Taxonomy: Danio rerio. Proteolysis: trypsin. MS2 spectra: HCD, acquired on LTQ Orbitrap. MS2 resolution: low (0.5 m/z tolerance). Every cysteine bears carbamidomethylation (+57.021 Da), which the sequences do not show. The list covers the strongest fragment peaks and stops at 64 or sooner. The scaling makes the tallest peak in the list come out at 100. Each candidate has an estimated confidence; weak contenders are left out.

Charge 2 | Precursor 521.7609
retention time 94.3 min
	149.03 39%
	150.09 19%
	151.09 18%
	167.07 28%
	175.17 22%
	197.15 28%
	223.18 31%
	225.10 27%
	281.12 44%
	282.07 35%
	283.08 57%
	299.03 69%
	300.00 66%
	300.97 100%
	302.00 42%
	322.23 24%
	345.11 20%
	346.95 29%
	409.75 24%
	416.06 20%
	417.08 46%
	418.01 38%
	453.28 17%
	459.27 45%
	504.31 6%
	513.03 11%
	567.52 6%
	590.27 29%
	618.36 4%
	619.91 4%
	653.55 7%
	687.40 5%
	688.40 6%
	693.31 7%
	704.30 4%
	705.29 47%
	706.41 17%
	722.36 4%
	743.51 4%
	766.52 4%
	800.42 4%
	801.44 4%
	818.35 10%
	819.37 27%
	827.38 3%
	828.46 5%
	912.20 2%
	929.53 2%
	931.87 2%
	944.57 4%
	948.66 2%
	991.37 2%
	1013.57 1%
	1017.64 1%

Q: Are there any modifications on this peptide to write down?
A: Reportable modification: yes; cyclisation to pyroglutamate on the N-terminus.

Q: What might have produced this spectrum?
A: [Gln->pyro-Glu]-QLLDMHFR
ID confidence: confident
Close rivals: -

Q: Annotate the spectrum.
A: {"y1": 175.17, "a2": 197.15, "b2": 225.10, "y2": 322.23, "y6 2+": 409.75, "b4": 453.28, "y3": 459.27, "precursor-H2O 2+": 513.03, "y4": 590.27, "y5-H2O": 687.40, "y5-NH3": 688.40, "a6": 693.31, "b6-NH3": 704.30, "y5": 705.29, "y5 13C": 706.41, "y6-H2O": 800.42, "y6": 818.35}